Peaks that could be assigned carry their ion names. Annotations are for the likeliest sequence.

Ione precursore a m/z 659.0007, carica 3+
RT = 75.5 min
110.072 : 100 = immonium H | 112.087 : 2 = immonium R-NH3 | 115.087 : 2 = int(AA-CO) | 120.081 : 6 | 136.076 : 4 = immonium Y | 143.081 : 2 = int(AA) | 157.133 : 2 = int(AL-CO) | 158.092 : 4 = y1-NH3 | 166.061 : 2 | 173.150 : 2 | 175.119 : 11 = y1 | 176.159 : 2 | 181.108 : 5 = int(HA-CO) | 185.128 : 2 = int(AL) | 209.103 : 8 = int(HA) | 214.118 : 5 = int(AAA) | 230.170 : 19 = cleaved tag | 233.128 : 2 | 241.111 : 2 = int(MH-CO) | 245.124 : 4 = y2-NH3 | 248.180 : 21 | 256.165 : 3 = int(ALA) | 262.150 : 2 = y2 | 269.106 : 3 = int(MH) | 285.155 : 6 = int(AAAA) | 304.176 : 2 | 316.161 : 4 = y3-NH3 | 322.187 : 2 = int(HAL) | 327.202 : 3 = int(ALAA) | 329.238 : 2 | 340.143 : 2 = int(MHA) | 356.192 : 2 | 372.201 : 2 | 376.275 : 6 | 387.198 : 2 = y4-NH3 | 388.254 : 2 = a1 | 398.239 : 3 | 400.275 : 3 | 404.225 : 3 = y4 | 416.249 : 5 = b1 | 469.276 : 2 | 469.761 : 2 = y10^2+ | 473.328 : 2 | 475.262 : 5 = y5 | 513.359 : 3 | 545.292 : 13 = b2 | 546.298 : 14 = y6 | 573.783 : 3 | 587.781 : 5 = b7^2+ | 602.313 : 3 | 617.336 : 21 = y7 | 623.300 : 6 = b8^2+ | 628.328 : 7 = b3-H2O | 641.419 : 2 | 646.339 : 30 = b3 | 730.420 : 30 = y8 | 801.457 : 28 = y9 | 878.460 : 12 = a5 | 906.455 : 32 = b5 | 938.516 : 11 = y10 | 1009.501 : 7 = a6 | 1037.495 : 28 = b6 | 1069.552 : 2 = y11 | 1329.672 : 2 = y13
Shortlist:
* [+229.1629]-WETPYMHALAAAAASR (99%)
Molecular formula: C86[13C]4H136N23[15N]O24S
Share of listed intensity explained: 87%
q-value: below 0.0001
Source protein: Guanidinoacetate N-methyltransferase (GAMT, A0A9L0TBM9)
Protein positions: 45-60
Organism: Equus caballus
Order not shown by the fragments: P4-Y5

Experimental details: The specimen is from Equus caballus. Recorded for this sample: strain: Warmblood; material: gluteus medius muscle; mixed groups: myofibrillar myopathy and control horses in one TMT10 set; extract: RIPA buffer protein extract, tryptic peptides. The proteins were cleaved with trypsin. MS used: Q Exactive HF.